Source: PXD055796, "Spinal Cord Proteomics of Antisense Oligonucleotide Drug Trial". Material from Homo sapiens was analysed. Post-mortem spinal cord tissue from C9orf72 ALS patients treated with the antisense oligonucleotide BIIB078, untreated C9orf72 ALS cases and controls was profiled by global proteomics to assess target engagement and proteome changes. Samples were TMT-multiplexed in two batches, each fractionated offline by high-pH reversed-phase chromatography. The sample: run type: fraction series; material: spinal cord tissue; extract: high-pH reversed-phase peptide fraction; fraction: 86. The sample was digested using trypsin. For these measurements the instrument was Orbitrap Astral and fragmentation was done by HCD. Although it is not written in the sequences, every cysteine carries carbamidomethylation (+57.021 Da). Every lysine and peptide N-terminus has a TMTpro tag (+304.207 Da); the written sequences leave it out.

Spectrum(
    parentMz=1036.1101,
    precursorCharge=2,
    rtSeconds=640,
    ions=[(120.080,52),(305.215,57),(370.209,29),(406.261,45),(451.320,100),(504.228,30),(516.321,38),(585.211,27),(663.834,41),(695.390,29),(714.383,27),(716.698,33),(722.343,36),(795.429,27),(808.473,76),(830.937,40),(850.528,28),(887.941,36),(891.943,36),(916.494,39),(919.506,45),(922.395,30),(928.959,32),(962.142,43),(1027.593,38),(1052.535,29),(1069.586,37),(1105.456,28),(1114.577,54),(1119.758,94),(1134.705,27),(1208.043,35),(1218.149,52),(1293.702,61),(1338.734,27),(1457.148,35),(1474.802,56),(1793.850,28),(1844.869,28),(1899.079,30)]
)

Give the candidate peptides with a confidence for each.
TSTTIENIEITIK (99%)

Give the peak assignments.
m/z 305.22: cleaved tag
m/z 406.26: b1
m/z 451.32: y1
m/z 695.39: b4
m/z 808.47: b5
m/z 919.51: b6-18
m/z 1027.59: precursor-17^2
m/z 1134.71: y7

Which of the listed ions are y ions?
y1 and y7.

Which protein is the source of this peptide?
Gamma-adducin (ADD3, Q9UEY8), residues 651 to 663.

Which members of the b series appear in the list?
b1, b4 and b5.